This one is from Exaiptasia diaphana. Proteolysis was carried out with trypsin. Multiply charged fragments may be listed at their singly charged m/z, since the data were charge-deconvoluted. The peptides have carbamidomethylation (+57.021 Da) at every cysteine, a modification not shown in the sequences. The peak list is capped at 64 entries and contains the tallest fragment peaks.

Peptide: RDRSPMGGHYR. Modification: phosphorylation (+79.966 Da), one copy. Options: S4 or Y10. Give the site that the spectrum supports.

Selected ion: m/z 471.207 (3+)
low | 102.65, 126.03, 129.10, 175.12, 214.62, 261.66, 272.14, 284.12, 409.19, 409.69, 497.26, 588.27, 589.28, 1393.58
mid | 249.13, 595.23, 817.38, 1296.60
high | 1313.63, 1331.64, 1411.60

The modification must be on S4, not on Y10, to fit y5 at 589.28, b4 at 595.23 and y7 at 817.38. The answer is S4, corresponding to RDRS[Phospho]PMGGHYR.

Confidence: 0.99
Matched peaks: 175.12 is y1 | 214.62 is b3²⁺ | 249.13 is b4-H3PO4²⁺ | 272.14 is b2 | 409.19 is y7²⁺ | 497.26 is b4-H3PO4 | 589.28 is y5 | 595.23 is b4 | 817.38 is y7 | 1411.60 is precursor